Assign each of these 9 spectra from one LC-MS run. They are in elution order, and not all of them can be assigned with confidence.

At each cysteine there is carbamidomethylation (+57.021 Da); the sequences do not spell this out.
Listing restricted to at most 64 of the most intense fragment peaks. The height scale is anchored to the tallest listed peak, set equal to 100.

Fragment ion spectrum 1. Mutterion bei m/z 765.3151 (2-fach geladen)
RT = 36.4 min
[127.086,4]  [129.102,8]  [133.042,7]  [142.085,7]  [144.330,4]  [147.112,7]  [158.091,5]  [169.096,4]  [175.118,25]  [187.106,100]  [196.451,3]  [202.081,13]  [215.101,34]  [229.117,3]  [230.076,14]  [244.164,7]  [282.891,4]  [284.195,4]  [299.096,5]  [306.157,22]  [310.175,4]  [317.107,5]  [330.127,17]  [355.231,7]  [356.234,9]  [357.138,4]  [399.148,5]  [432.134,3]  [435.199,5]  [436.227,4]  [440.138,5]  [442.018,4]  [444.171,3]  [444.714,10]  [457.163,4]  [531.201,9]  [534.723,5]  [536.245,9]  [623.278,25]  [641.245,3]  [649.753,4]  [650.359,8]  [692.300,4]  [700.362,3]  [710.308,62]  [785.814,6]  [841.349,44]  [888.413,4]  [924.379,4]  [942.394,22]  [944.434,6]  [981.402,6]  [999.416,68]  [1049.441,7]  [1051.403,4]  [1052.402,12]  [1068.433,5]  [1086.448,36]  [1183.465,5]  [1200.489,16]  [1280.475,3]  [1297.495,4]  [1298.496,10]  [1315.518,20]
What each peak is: 175.118: y1 +R; 306.157: y2 +M; 435.199: y3 +E; 536.245: y4 +T; 623.278: y5 +S; 710.308: y6 +S; 841.349: y7 +M; 942.394: y8 +T; 999.416: y9 +G; 1086.448: y10 +S; 1200.489: y11 +N; 1315.518: y12 +D; 215.101: b2 +DV; 330.127: b3 +D; 444.171: b4 +N; 531.201: b5 +S; 158.091: y1-17; 692.300: y6-18; 924.379: y8-18; 981.402: y9-18; 1068.433: y10-18; 534.723: y10-18^2+; 1183.465: y11-17; 1297.495: y12-18; 1298.496: y12-17; 649.753: y12-17^2+; 187.106: a2; 202.081: internal NS; 230.076: internal DN; 299.096: internal DNS-18; 317.107: internal DNS
Putative peptide: DVDNSGTMSSTEMR (very strong)

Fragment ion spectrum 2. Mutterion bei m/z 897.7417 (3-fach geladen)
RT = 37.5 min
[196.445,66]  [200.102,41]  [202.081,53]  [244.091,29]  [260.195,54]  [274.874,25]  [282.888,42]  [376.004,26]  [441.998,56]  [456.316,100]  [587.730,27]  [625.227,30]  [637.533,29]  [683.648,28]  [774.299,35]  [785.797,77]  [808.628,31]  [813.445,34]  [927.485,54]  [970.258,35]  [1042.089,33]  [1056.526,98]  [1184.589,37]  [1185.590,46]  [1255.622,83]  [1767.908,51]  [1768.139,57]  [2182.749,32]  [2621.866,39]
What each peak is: 260.195: y2 +IK; 456.316: y4 +PV; 813.445: y7 +NEN; 927.485: y8 +N; 1056.526: y9 +E; 1184.589: y10 +Q; 1255.622: y11 +A; 202.081: b2 +NS; 1185.590: y10 isotope
Putative peptide: NSNSNAATESSESRAQENNENPVIK selected as M+1 (strong)

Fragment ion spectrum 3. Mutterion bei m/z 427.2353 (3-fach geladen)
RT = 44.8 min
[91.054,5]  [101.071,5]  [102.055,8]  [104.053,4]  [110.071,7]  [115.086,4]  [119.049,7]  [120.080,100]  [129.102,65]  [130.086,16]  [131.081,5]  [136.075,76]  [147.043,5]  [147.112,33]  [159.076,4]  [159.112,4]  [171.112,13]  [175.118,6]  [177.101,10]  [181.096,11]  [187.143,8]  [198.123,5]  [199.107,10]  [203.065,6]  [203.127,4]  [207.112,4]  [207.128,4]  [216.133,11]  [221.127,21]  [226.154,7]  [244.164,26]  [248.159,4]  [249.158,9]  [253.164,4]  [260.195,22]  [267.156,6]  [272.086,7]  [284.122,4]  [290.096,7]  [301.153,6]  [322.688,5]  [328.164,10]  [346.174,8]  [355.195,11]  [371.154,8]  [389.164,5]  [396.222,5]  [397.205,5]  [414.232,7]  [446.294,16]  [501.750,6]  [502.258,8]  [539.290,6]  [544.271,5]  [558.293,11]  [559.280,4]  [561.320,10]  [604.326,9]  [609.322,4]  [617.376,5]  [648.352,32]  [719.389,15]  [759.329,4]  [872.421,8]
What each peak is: 147.112: y1 +K; 260.195: y2 +L; 446.294: y4 +SV; 561.320: y5 +D; 648.352: y6 +S; 719.389: y7 +A; 216.133: b2 +SK; 414.232: b4 +PT; 129.102: y1-18; 130.086: y1-17; 198.123: b2-18; 199.107: b2-17; 396.222: b4-18; 397.205: b4-17; 544.271: b5-17; 501.750: b10-18^2+; 131.081: internal AS-28; 159.076: internal AS; 203.065: internal SD; 226.154: internal KP; 272.086: internal SDS-18; 290.096: internal SDS; 328.164: internal PTF-18; 346.174: internal PTF; 389.164: internal SDSV; 120.080: immonium F
Putative peptide: SKPTFASDSVLK (very strong)

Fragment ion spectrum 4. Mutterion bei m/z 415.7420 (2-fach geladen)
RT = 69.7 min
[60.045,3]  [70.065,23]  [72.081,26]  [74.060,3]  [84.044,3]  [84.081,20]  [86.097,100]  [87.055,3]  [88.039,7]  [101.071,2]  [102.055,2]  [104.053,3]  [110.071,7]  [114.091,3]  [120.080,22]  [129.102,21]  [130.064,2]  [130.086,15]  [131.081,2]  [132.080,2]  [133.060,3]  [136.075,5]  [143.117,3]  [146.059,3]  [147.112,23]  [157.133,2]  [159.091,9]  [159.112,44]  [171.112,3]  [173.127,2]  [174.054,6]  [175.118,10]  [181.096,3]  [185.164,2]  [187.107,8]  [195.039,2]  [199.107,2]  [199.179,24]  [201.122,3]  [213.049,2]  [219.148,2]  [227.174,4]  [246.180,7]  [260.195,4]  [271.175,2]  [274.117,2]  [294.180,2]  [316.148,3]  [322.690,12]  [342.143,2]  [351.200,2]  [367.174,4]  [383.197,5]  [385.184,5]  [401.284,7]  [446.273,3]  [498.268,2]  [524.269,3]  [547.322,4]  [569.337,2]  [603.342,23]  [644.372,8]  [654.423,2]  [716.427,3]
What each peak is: none
Putative peptide: no peptide assigned

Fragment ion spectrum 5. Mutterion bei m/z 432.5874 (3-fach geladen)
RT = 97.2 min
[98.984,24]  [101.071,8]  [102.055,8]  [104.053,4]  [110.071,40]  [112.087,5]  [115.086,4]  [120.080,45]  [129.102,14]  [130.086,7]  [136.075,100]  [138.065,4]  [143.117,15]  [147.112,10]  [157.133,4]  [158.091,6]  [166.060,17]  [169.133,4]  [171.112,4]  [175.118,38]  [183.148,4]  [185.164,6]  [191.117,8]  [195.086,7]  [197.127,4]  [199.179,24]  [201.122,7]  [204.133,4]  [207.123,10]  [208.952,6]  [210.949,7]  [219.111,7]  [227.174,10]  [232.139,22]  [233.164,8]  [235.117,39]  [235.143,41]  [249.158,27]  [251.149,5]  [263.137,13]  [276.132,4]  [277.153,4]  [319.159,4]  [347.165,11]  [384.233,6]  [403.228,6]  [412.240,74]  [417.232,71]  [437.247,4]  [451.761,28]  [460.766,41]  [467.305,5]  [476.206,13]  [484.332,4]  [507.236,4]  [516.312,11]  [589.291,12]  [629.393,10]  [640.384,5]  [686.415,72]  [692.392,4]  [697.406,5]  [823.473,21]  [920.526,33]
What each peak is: 175.118: y1 +R; 403.228: y3 +LD; 516.312: y4 +I; 629.393: y5 +L; 686.415: y6 +G; 823.473: y7 +H; 412.240: y7^2+; 920.526: y8 +P; 460.766: y8^2+; 263.137: b2 +VY; 158.091: y1-17; 451.761: y8-18^2+; 235.143: a2; 143.117: internal GL-28; 171.112: internal GL; 195.086: internal HG; 199.179: internal LI-28; 207.123: internal PH-28; 227.174: internal LI; 235.117: internal PH; 249.158: internal YI-28; 277.153: internal YI; 110.071: immonium H; 112.087: immonium R-17; 136.075: immonium Y
Putative peptide: VYIPHGLILDR (very strong)

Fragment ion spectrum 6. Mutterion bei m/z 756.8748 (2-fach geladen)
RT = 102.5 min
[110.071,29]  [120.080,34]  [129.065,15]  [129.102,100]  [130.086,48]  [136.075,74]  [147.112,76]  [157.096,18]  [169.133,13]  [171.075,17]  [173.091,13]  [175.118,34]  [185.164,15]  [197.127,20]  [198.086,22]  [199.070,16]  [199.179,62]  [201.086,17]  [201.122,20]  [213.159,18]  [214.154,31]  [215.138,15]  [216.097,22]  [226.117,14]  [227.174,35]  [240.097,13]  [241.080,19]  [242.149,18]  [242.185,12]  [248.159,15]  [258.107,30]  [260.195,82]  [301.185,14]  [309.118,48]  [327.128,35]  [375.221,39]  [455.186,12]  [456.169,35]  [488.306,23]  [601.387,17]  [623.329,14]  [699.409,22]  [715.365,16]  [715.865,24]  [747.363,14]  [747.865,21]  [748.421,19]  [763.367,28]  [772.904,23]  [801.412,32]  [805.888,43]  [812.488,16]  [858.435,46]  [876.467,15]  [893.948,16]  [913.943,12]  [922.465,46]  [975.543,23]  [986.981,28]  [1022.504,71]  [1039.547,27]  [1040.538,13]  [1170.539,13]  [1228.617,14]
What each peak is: none
Putative peptide: no peptide assigned

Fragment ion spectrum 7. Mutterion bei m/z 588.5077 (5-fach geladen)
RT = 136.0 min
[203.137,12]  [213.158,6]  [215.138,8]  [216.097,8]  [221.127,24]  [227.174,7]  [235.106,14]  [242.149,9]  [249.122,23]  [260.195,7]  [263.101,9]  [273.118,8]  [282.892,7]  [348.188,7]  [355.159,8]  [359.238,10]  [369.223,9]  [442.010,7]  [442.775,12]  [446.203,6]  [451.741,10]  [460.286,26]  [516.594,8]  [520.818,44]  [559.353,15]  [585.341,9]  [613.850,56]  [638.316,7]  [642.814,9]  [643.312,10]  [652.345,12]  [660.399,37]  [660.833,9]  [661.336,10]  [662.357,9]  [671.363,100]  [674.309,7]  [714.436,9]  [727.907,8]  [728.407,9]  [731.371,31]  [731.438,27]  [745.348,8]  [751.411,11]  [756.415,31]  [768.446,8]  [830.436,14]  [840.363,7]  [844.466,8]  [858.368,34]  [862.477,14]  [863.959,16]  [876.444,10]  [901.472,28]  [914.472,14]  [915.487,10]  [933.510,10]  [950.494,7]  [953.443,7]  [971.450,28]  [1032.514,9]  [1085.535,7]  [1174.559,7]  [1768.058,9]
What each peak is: 369.223: y3 +PPR; 442.775: y7^2+; 520.818: y9^2+ +GV; 585.341: y10^2+ +E; 613.850: y11^2+ +G; 671.363: y12^2+ +D; 727.907: y13^2+ +I; 756.415: y14^2+ +G; 863.959: y16^2+ +SQ; 858.368: b8; 971.450: b9 +L; 768.446: y6-17; 662.357: y12-18^2+; 840.363: b8-18; 953.443: b9-18; 273.118: internal SQG; 728.407: y13^2+ isotope
Putative peptide: FAHTNSEALLQSQGIDGEGVVLFRPPR (strong)
Probable second peptide in the scan: KFTPQEVAMATVTALR/3 at m/z 588.32, with 359.238: y3; 460.286: y4; 559.353: y5; 660.399: y6; 731.371: b6; 731.438: y7; 830.436: b7; 862.477: y8; 901.472: b8; 933.510: y9; 1032.514: b9

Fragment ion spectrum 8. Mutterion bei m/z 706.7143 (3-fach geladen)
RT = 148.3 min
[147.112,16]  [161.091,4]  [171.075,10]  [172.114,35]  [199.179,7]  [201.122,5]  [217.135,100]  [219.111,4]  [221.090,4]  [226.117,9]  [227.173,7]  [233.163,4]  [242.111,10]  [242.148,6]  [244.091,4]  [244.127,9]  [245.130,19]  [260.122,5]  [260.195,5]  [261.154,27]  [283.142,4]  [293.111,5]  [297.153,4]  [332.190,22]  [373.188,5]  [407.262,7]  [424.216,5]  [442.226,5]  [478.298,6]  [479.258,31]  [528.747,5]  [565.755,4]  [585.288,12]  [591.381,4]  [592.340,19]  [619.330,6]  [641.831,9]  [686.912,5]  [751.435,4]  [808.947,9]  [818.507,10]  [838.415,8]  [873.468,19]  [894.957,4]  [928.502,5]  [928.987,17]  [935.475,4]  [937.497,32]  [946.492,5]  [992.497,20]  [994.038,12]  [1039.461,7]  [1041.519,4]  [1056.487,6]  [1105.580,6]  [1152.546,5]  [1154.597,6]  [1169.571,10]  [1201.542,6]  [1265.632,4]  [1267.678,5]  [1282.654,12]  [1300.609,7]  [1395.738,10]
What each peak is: 147.112: y1 +K; 261.154: y2 +N; 332.190: y3 +A; 479.258: y4 +F; 592.340: y5 +I; 818.507: y7 +LL; 686.912: y12^2+; 751.435: y13^2+ +E; 808.947: y14^2+ +D; 873.468: y15^2+ +E; 937.497: y16^2+ +Q; 994.038: y17^2+ +L; 245.130: b2 +ML; 373.188: b3 +Q; 565.755: b9^2+; 1201.542: b10 +A; 1300.609: b11 +V; 244.127: y2-17; 928.987: y16-17^2+; 217.135: a2; 199.179: internal LL-28; 219.111: internal FA; 227.173: internal LL; 242.148: internal LQ
Putative peptide: MLQEDELRDAVLLIFANK (very strong)
Probable second peptide in the scan: STAISLFYELGDNDLAFIK/3 at m/z 706.36, with 260.122: b3; 260.195: y2; 407.262: y3; 478.298: y4; 591.381: y5; 935.475: y8; 992.497: y9; 1105.580: y10

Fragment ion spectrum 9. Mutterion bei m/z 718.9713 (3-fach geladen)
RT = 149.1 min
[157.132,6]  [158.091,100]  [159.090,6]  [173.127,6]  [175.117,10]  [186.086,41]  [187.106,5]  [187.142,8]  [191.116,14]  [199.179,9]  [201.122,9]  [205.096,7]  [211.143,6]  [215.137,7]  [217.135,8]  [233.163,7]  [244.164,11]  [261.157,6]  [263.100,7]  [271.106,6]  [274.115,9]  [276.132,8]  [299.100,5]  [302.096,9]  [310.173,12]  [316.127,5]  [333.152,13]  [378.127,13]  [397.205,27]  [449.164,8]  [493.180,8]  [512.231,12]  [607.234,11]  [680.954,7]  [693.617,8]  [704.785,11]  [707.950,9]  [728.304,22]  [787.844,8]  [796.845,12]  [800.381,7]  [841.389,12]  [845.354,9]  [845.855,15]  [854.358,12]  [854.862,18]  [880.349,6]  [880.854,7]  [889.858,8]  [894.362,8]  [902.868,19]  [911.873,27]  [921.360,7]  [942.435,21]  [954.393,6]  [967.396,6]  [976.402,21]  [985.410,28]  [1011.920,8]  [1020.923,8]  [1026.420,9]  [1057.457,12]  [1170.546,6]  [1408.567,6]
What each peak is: none
Putative peptide: no reliable match

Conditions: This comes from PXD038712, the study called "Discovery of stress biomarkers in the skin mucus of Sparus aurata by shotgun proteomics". The sample was taken from Sparus aurata. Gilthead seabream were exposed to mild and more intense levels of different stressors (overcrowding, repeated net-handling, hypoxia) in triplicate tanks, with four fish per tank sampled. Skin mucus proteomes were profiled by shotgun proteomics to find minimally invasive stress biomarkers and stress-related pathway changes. Recorded for this sample: material: skin mucus; treatment: repeated net-handling. Digestion was done with trypsin. For these measurements the instrument was Q Exactive.